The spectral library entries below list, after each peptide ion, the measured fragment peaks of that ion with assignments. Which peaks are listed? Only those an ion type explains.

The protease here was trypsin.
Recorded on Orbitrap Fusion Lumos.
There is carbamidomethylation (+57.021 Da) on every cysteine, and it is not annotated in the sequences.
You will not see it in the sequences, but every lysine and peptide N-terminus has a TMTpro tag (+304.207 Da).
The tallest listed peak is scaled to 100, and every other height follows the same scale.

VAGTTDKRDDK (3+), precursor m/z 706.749
305.215	19	cleaved tag
404.283	19	b(1)
451.319	13	y(1)
475.321	7	b(2)
566.348	8	y(2)
635.392	100	y(5) 2+
681.367	8	y(3)
701.078	17	prec-NH3 3+
701.407	32	prec-NH3 3+ iso1
776.946	10	b(9) 2+
822.464	10	y(9) 2+
834.462	17	b(10) 2+
849.464	35	b(6)
857.983	12	y(10) 2+
Probability: 99%